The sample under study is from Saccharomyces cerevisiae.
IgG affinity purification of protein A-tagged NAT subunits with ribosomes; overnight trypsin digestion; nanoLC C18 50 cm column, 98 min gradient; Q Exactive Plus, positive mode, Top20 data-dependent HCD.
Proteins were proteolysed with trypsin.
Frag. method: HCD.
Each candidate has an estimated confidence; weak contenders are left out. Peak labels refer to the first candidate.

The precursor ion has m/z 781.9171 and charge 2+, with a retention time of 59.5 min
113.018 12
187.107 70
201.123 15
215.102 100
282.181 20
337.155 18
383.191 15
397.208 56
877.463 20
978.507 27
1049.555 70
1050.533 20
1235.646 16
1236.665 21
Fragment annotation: y(8) (877.463), y(9) +T (978.507), y(10) +A (1049.555), y(12) +SV (1235.646), b(2) +DV (215.102), b(4)-H2O (397.208), a(2) (187.107), int IS (201.123)
Likeliest peptide: DVISVATDVSNTITK
Estimated confidence: 0.90
Alternative assignments: none close
Monoisotopic mass: 1561.8199 Da
Precursor error: -0.2 ppm
Share of listed intensity explained: 78%
Bonds covered: 5 of 14
Protein match: Pre-mRNA polyadenylation factor FIP1 (FIP1, P45976)
Taxon: Saccharomyces cerevisiae
Neutral mass: 1561.820 Da